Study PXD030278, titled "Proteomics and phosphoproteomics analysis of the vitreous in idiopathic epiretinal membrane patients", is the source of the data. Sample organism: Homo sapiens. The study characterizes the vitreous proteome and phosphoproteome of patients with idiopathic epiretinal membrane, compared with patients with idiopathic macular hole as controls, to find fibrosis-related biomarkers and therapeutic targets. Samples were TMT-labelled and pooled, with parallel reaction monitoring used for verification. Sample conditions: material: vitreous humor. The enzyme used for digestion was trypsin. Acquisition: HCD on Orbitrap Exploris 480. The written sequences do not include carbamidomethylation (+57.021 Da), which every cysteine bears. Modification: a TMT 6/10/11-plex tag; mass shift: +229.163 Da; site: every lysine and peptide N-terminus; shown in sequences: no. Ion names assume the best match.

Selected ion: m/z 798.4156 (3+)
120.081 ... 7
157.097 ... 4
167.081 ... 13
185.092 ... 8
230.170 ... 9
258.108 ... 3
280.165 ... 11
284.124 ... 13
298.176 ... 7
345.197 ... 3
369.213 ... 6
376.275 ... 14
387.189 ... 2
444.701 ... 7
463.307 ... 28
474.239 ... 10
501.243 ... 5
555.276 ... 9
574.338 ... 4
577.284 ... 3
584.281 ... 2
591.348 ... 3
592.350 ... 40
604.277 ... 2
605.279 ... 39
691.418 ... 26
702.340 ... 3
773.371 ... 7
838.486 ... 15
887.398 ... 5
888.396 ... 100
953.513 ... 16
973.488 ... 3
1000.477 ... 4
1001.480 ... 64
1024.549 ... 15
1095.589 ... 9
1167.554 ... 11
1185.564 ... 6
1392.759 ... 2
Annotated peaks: 376.275 = y1+ +K; 463.307 = y2+ +S; 592.350 = y3+ +E; 691.418 = y4+ +V; 838.486 = y5+ +F; 953.513 = y6+ +D; 1024.549 = y7+ +A; 1095.589 = y8+ +A; 1392.759 = y11+ +PSL; 345.197 = b1+ +D; 474.239 = b2+ +E; 605.279 = b3+ +M; 773.371 = b5+ +PA; 888.396 = b6+ +D; 1001.480 = b7+ +L; 1185.564 = b9+ +PS; 574.338 = y3-H2O+; 1167.554 = b9-H2O+; 577.284 = a3+; 973.488 = a7+; 157.097 = int PS-CO; 167.081 = int PS-H2O; 185.092 = int PS; 258.108 = int AAD; 280.165 = int LPS-H2O; 284.124 = int PAD; 298.176 = int LPS; 369.213 = int PSLA; 555.276 = int PSLAAD; 120.081 = immonium F; 230.170 = cleaved tag
Sequence: DEMPADLPSLAADFVESK
Est. probability: 0.99
Theoretical neutral mass: 2392.2238 Da
Mass error: +0.5 ppm
Cleavages seen: 15 of 17
Species: Homo sapiens